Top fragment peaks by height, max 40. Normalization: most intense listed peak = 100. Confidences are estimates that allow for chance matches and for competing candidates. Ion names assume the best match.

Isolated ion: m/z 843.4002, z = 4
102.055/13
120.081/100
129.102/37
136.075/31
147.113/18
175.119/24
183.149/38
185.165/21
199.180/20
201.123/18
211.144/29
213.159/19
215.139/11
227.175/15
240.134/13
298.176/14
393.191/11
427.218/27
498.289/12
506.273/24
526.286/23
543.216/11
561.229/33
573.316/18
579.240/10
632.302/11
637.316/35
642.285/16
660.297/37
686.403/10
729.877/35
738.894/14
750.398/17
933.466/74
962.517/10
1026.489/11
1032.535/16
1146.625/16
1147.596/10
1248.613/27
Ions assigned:
ion	m/z
y1	175.12
y3	393.19
y4	506.27
y5	637.32
y6	750.40
b2	213.16
b4++	240.13
y5-CH4SO	573.32
y6-CH4SO	686.40
y8-CH4SO	962.52
b9-CH4SO	1032.54
b11-CH4SO	1248.61
b18-NH3++	1026.49
a2	185.17
immonium E	102.06
immonium F	120.08
Top hit: VIEHIM[Oxidation]EDLDTNADKQLSFEEFIMLM[Oxidation]AR, good, 90%
Error: -6.3 ppm
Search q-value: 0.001
Precursor neutral mass: 3369.572 Da
Residues whose order the peaks leave open: V1-I2, E3-H4, I5-F22, M26-A27

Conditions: Sample details: organism: Homo sapiens; material: dental calculus; extract: EDTA demineralization, FASP tryptic digest. Proteolysis: trypsin. MS instrument: Q Exactive HF.